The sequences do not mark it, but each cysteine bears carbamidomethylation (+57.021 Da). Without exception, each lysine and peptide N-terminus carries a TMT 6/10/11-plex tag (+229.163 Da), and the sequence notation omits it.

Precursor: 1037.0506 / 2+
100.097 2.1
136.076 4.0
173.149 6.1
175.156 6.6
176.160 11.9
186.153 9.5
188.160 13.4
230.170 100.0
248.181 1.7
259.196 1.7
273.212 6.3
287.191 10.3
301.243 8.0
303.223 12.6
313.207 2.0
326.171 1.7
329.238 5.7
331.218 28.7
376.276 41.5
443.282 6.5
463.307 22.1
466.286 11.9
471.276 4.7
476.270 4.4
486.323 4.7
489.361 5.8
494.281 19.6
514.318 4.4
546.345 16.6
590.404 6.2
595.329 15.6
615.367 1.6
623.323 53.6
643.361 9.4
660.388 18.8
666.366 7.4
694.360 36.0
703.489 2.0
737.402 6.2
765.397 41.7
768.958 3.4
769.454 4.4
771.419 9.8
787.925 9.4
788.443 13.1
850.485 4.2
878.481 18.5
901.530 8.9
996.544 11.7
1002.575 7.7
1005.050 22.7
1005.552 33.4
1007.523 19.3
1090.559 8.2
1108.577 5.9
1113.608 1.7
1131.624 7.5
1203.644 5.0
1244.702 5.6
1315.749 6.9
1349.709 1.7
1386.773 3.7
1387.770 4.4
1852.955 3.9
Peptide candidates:
1. TYEAALETIQNM[+15.9949]SK (firm)
Elemental formula: C84[13C]8H151N19[15N]2O30S; Theoretical neutral mass: 2072.0866 Da; Precursor mass error: +0.0 ppm; Explained intensity: 77%; From protein: 26S proteasome non-ATPase regulatory subunit 11 (Psmd11, Q8BG32); Taxon: Mus musculus; Precursor neutral mass: 2072.087 Da
Explained peaks:
* 136.076 = Imm-Y
* 230.170 = intact tag
* 303.223 = a1
* 331.218 = b1
* 376.276 = y1
* 463.307 = y2
* 466.286 = a2
* 476.270 = b2-H2O
* 494.281 = b2
* 546.345 = y3-CH4SO
* 595.329 = a3
* 623.323 = b3
* 660.388 = y4-CH4SO
* 666.366 = a4
* 694.360 = b4
* 737.402 = a5
* 765.397 = b5
* 788.443 = y5-CH4SO
* 850.485 = a6
* 878.481 = b6
* 901.530 = y6-CH4SO
* 1002.575 = y7-CH4SO
* 1005.050 = precursor-CH4SO²⁺
* 1005.552 = precursor-CH4SO²⁺ isotope
* 1007.523 = b7
* 1090.559 = b8-H2O
* 1108.577 = b8
* 1131.624 = y8-CH4SO
* 1203.644 = b9-H2O
* 1244.702 = y9-CH4SO
* 1349.709 = b10
* 1386.773 = y11-CH4SO
* 1387.770 = y11-CH4SO isotope

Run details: The sample was obtained from Mus musculus. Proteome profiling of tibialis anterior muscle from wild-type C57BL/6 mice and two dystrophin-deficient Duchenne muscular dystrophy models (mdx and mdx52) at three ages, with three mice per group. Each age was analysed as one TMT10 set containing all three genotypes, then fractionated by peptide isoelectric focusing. Conditions of this sample: strain: C57BL/6 background; material: tibialis anterior muscle; health: mixed: healthy and Duchenne muscular dystrophy models; multiplexed genotypes: wild type, mdx, mdx52 (3 mice each); fraction: IEF fraction 50. The protease here was trypsin. These are HCD spectra acquired on Q Exactive.